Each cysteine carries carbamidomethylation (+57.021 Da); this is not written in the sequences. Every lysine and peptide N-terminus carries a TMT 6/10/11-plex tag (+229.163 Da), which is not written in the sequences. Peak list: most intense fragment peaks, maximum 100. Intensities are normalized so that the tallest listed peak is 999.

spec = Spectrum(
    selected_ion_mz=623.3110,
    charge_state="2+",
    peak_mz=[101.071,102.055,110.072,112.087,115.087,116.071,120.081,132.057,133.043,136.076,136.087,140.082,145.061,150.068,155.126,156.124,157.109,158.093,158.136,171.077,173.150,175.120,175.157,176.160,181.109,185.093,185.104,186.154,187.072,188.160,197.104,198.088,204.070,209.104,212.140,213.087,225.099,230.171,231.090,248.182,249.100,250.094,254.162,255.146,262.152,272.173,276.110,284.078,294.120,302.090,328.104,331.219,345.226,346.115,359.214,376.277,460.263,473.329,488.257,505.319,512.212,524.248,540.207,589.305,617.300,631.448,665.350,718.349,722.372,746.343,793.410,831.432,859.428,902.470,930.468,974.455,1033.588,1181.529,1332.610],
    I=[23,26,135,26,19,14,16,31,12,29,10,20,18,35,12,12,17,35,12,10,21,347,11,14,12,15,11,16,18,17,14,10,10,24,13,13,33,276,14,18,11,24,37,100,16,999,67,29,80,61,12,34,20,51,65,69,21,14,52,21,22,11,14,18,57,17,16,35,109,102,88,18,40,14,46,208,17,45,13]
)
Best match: EEEELDPR [very strong]
Monoisotopic mass: 1244.6088 Da | Error: -1.0 ppm | Matched intensity: 62% | From protein: SH3 domain-binding protein 5-like (SH3BP5L, Q7L8J4) | Protein positions: 52-59 | Measured neutral mass: 1244.607 Da | Residues whose order the peaks leave open: none
Labelled peaks: y1 = 175.12, y2 = 272.17, b1 = 359.21, b2 = 488.26, b3 = 617.30, b4 = 746.34, b5 = 859.43, b6 = 974.46, y1-H2O = 157.11, y1-NH3 = 158.09, y2-H2O = 254.16, y2-NH3 = 255.15, a1 = 331.22, a2 = 460.26, a3 = 589.31, a4 = 718.35, a5 = 831.43, internal DP-CO = 185.09, internal DP = 213.09, immonium E = 102.06, immonium R-NH3 = 112.09, tag ion = 230.17

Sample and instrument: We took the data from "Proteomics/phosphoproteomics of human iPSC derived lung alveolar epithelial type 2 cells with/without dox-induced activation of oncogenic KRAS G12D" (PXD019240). organism=Homo sapiens. Experimental condition: strain: iPSC line with NKX2-1 GFP and SFTPC tdTomato reporters; material: iPSC-derived alveolar epithelial type 2 cells; genotype: doxycycline-inducible KRAS G12D in AAVS1; extract: whole proteome; tmt mix: doxycycline vs vehicle. Enzyme: trypsin. Measurements were performed with Q Exactive HF-X as the instrument. Multiply charged fragments may be listed at their singly charged m/z, since the data were charge-deconvoluted.